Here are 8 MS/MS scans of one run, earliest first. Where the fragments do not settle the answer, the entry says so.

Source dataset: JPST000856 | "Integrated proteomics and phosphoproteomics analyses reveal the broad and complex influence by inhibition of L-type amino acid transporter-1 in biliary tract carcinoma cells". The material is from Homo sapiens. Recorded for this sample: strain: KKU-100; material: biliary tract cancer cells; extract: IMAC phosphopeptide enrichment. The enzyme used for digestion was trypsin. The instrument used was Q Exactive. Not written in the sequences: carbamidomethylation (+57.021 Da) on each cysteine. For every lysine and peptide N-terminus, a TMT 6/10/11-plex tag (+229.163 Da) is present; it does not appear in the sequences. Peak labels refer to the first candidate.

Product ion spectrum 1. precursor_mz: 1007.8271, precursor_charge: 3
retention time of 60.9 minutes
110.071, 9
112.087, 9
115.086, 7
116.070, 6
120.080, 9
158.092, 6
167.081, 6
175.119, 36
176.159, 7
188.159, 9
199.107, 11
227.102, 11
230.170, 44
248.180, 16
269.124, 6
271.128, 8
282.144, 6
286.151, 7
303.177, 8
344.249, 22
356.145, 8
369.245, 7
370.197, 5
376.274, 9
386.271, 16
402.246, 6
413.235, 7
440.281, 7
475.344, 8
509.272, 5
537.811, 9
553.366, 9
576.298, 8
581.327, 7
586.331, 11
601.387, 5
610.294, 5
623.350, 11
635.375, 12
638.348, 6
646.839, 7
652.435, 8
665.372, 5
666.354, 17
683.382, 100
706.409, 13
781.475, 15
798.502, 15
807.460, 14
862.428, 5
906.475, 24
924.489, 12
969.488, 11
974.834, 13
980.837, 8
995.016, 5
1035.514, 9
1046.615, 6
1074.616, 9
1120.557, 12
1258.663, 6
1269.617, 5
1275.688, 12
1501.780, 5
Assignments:
175.119: y(1) +R
303.177: y(2) +Q
402.246: y(3) +V
586.331: y(5) +PS
683.382: y(6) +P
386.271: b(1) +R
798.502: b(5)
1074.616: b(7) +FE
537.811: b(7)²⁺
581.327: b(8)²⁺ +S
1275.688: b(9) +N
638.348: b(9)²⁺
1501.780: b(11) +PE
158.092: y(1)-NH3
286.151: y(2)-NH3
665.372: y(6)-H2O
666.354: y(6)-NH3
906.475: y(9)-H3PO4
1035.514: y(10)-H3PO4
646.839: y(12)-H3PO4²⁺
440.281: b(2)-NH3
553.366: b(3)-NH3
652.435: b(4)-NH3
781.475: b(5)-NH3
1258.663: b(9)-NH3
1120.557: b(18)-H3PO4²⁺
1046.615: a(7)
974.834: precursor-H3PO4³⁺
199.107: int. PE-CO
227.102: int. PE
282.144: int. PPS
356.145: int. PEE
509.272: int. PPSVQ
112.087: Imm-R-NH3
120.080: Imm-F
230.170: whole tag
Suggested sequence: RALVEFESNPEETREPGS(+79.97)PPSVQR via the M+1 peak - 0.95
Mods: phosphorylation on S18; Calculated monoisotopic mass: 3019.4603 Da; Bonds covered: 11 of 23

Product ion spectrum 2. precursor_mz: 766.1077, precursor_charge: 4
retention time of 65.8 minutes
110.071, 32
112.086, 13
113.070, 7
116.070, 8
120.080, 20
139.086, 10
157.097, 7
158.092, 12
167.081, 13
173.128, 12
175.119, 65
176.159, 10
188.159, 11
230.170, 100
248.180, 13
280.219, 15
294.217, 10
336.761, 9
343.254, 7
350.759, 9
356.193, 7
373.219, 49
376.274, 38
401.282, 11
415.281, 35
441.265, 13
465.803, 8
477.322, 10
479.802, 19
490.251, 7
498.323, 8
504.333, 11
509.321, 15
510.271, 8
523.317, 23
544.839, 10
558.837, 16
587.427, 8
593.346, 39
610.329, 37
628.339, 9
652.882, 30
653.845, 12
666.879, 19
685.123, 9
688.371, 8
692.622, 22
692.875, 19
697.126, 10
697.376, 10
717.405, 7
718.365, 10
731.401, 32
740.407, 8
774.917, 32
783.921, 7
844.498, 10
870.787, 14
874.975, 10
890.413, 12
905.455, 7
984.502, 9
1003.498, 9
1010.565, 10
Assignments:
175.119: y(1) +R
373.219: y(3) +PT
587.427: b(1) +K
294.217: b(1)²⁺
350.759: b(2)²⁺ +L
415.281: b(3)²⁺ +E
479.802: b(4)²⁺ +E
523.317: b(5)²⁺ +S
558.837: b(6)²⁺ +A
158.092: y(1)-NH3
356.193: y(3)-NH3
610.329: y(6)-H3PO4
593.346: b(7)-H3PO4²⁺
666.879: b(8)-H3PO4²⁺
731.401: b(9)-H3PO4²⁺
774.917: b(10)-H3PO4²⁺
874.975: b(12)-H3PO4²⁺
112.086: Imm-R-NH3
120.080: Imm-F
230.170: whole tag
Suggested sequence: KLEESAS(+79.97)FESLSPS(+79.97)SRPAS(+79.97)PTR - 0.25 / KLEESAS(+79.97)FESLSPSS(+79.97)RPAS(+79.97)PTR - 0.25 / KLEESAS(+79.97)FESLS(+79.97)PSSRPAS(+79.97)PTR - 0.20 / anything else - 0.30
These differ only in where the modification sits.

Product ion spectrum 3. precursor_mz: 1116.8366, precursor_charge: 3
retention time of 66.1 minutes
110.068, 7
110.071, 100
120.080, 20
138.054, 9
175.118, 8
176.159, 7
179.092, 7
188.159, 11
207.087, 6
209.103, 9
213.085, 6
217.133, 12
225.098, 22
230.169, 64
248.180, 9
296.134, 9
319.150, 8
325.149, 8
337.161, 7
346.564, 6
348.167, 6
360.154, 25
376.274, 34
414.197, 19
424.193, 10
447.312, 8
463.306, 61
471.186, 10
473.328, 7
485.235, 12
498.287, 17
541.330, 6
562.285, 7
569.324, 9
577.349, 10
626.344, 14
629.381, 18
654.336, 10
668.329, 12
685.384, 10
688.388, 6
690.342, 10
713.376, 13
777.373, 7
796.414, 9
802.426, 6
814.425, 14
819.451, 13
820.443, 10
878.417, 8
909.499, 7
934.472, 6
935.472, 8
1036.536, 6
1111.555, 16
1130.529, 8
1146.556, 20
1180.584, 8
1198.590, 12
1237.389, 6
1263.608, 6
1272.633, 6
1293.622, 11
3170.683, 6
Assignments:
376.274: y(1) +K
463.306: y(2) +S
577.349: y(3) +N
819.451: y(5) +NQ
934.472: y(6) +D
1146.556: y(8) +PD
1293.622: y(9) +F
562.285: b(3) +M(+15.99)GQ
690.342: b(5) +AG
777.373: b(6) +S
878.417: b(7) +T
802.426: y(5)-NH3
498.287: b(3)-CH4SO
569.324: b(4)-CH4SO
626.344: b(5)-CH4SO
713.376: b(6)-CH4SO
814.425: b(7)-CH4SO
296.134: int. SHA
337.161: int. HAQ
360.154: int. PFD
424.193: int. SHAQ
110.071: Imm-H
120.080: Imm-F
230.169: whole tag
935.472: y(6) M+1
Suggested sequence: M(+15.99)GQAGSTIS(+79.97)NSHAQPFDFPDDNQNSK via the M+1 peak - 0.35 / M(+15.99)GQAGSTISNS(+79.97)HAQPFDFPDDNQNSK via the M+1 peak - 0.30 / M(+15.99)GQAGSTIS(+79.97)N(+0.98)SHAQPFDFPDDNQNSK - 0.10 / anything else - 0.25

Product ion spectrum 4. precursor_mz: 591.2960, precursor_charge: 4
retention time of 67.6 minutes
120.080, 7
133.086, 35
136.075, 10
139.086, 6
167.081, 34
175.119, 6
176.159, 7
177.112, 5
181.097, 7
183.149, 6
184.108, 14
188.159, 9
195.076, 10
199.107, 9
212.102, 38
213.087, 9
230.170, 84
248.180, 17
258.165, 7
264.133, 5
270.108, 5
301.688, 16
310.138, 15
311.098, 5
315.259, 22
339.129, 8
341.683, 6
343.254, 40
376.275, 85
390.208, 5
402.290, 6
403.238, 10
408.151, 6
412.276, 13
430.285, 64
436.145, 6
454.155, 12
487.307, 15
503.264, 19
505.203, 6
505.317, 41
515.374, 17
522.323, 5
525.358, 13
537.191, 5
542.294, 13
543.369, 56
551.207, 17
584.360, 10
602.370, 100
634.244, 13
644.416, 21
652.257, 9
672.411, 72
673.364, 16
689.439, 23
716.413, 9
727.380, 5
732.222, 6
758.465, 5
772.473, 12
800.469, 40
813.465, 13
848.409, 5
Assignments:
376.275: y(1) +K
505.317: y(2) +E
602.370: y(3) +P
301.688: y(3)²⁺
716.413: y(4) +N
813.465: y(5) +P
343.254: b(1) +I
430.285: b(2) +S
543.369: b(3) +L
672.411: b(4) +E
800.469: b(5) +Q
487.307: y(2)-H2O
584.360: y(3)-H2O
412.276: b(2)-H2O
525.358: b(3)-H2O
315.259: a(1)
402.290: a(2)
515.374: a(3)
644.416: a(4)
772.473: a(5)
181.097: int. TP-H2O
184.108: int. PN-CO
199.107: int. TP
212.102: int. PN
213.087: int. PN(+0.98)
270.108: int. PN(+0.98)G
310.138: int. PPN(+0.98)
230.170: whole tag
Suggested sequence: ISLEQPPN(+0.98)GS(+79.97)DTPNPEK - 0.40 / ISLEQPPNGSDT(+79.97)PNPEK via the M+1 peak - 0.35 / ISLEQPPNGS(+79.97)DTPNPEK via the M+1 peak - 0.15

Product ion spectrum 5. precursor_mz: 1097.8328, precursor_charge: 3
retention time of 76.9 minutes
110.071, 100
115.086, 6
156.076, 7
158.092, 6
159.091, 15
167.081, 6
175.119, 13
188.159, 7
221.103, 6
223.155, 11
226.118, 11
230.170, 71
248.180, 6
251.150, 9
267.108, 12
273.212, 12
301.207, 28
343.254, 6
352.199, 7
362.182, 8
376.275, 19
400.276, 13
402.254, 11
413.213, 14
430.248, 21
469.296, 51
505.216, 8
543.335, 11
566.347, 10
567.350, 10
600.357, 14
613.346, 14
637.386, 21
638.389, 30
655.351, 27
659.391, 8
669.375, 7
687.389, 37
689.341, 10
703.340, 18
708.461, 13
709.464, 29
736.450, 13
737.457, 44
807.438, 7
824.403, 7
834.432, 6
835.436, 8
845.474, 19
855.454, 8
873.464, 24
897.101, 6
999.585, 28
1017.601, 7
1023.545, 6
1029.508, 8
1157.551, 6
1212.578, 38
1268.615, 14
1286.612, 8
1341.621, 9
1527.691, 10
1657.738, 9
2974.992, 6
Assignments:
175.119: y(1) +R
655.351: y(6)
1212.578: y(11)
1341.621: y(12) +E
1527.691: y(13) +W
301.207: b(1) +A
430.248: b(2) +E
543.335: b(3) +L
600.357: b(4) +G
687.389: b(5) +S
873.464: b(6) +W
158.092: y(1)-NH3
413.213: y(4)-NH3
669.375: b(5)-H2O
855.454: b(6)-H2O
1286.612: b(10)-H3PO4
273.212: a(1)
402.254: a(2)
659.391: a(5)
845.474: a(6)
223.155: int. HL-CO
226.118: int. PQ
251.150: int. HL
267.108: int. EH
110.071: Imm-H
159.091: Imm-W
230.170: whole tag
Suggested sequence: AELGSWSS(+79.97)QEHLEWEPACQTPQPSAR via the M+1 peak - 0.55 / AELGSWS(+79.97)SQEHLEWEPACQTPQPSAR via the M+1 peak - 0.40
These differ only in where the modification sits.

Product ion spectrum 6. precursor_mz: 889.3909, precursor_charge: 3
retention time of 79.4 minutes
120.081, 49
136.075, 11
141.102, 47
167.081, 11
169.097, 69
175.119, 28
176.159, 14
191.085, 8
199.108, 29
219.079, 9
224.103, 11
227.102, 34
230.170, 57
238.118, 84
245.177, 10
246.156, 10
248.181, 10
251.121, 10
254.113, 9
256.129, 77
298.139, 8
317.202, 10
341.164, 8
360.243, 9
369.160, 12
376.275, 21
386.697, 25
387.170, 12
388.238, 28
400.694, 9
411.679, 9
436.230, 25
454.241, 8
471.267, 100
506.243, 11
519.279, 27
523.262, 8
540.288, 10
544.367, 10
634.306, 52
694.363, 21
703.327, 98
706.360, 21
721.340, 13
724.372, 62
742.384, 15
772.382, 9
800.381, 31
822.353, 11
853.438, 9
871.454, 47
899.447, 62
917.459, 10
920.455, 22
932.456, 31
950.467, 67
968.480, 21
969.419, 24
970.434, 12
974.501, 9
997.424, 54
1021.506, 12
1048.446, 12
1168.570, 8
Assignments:
175.119: y(1) +R
246.156: y(2) +A
471.267: y(5) +PGA
822.353: y(8) +PSS(+79.97)
411.679: y(8)²⁺
1048.446: y(10) +PE
317.202: b(1) +S
388.238: b(2) +A
519.279: b(3) +M
634.306: b(4) +D
997.424: b(7) +S(+79.97)PV
454.241: y(5)-NH3
540.288: y(6)-H3PO4
724.372: y(8)-H3PO4
950.467: y(10)-H3PO4
1021.506: y(11)-H3PO4
1168.570: y(12)-H3PO4
703.327: b(5)-H3PO4
800.381: b(6)-H3PO4
899.447: b(7)-H3PO4
360.243: a(2)
141.102: int. PA-CO
169.097: int. PA
199.108: int. PE-CO
227.102: int. PE
238.118: int. PAS-H2O
256.129: int. PAS
298.139: int. APE
120.081: Imm-F
230.170: whole tag
Suggested sequence: SAMDS(+79.97)PVPASM(+15.99)FAPEPSS(+79.97)PGAAR via the M+1 peak - 0.90 / SAMDS(+79.97)PVPASM(+15.99)FAPEPS(+79.97)SPGAAR via the M+1 peak - 0.05
These differ only in where the modification sits.
Mods: phosphorylation on S5, oxidation on M11 and phosphorylation on S18; Calculated monoisotopic mass: 2664.1205 Da; Bonds covered: 10 of 22

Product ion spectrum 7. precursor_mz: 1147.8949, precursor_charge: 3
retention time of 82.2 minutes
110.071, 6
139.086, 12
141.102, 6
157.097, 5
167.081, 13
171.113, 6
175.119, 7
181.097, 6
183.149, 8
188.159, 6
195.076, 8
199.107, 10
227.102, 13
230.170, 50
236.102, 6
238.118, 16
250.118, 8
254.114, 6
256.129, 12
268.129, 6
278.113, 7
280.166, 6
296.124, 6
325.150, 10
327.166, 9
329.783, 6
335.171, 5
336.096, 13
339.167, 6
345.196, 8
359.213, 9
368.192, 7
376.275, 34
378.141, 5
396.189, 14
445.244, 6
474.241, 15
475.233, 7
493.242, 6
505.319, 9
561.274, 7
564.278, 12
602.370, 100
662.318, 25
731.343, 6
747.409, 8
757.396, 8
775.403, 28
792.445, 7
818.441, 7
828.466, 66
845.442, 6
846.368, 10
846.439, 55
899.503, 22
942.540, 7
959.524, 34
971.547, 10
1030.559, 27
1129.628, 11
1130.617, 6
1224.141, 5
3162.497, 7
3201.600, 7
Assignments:
376.275: y(1) +K
505.319: y(2) +E
602.370: y(3) +P
828.466: y(5) +PE
899.503: y(6) +A
359.213: b(1) +E
474.241: b(2) +D
561.274: b(3) +S
662.318: b(4) +T
775.403: b(5) +L
846.439: b(6) +A
959.524: b(7) +L
1030.559: b(8) +A
1129.628: b(9) +V
757.396: b(5)-H2O
747.409: a(5)
818.441: a(6)
157.097: int. VG
171.113: int. AV
199.107: int. PE-CO
227.102: int. PE
238.118: int. PAS-H2O
256.129: int. PAS
327.166: int. PSAA
378.141: int. S(+79.97)PL
230.170: whole tag
Suggested sequence: EDSTLALAVGSES(+79.97)PLAT(+79.97)PASPSAAPEPEK via the M+1 peak - 0.25 / EDSTLALAVGSES(+79.97)PLATPAS(+79.97)PSAAPEPEK via the M+1 peak - 0.20 / EDSTLALAVGS(+79.97)ES(+79.97)PLATPASPSAAPEPEK via the M+1 peak - 0.15 / EDSTLALAVGSESPLAT(+79.97)PAS(+79.97)PSAAPEPEK via the M+1 peak - 0.10 / anything else - 0.30
These differ only in where the modification sits.

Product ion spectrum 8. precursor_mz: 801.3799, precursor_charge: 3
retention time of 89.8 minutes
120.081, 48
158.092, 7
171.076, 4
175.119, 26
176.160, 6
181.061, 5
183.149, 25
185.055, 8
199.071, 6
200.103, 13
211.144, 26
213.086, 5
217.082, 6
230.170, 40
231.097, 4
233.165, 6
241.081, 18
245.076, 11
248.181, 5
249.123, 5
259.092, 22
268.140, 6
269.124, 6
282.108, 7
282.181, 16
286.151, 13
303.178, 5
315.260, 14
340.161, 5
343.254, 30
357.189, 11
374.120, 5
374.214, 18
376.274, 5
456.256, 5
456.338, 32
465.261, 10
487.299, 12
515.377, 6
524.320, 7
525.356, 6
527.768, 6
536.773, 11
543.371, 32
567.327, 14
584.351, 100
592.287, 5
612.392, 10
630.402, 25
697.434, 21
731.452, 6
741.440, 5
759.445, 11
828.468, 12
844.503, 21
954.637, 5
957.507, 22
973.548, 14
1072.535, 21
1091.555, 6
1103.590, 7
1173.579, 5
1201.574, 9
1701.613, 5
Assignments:
175.119: y(1) +R
303.178: y(2) +Q
374.214: y(3) +A
487.299: y(4) +L
584.351: y(5) +P
697.434: y(6) +I
844.503: y(7) +F
973.548: y(8) +E
343.254: b(1) +L
456.338: b(2) +L
543.371: b(3) +S
630.402: b(4) +S
759.445: b(5) +E
158.092: y(1)-NH3
286.151: y(2)-NH3
357.189: y(3)-NH3
567.327: y(5)-NH3
525.356: b(3)-H2O
612.392: b(4)-H2O
741.440: b(5)-H2O
828.468: b(6)-H3PO4
957.507: b(7)-H3PO4
1072.535: b(8)-H3PO4
1201.574: b(9)-H3PO4
315.260: a(1)
515.377: a(3)
731.452: a(5)
183.149: int. IP-CO
199.071: int. SE-H2O
200.103: int. AQ
211.144: int. IP
217.082: int. SE
231.097: int. EE-CO
241.081: int. EE-H2O
245.076: int. ED
259.092: int. EE
282.181: int. PLA
374.120: int. EDE
120.081: Imm-F
230.170: whole tag
Suggested sequence: LLSSES(+79.97)EDEEEFIPLAQR via the M+1 peak - 0.99
Mods: phosphorylation on S6; Calculated monoisotopic mass: 2400.1301 Da; Bonds covered: 13 of 17; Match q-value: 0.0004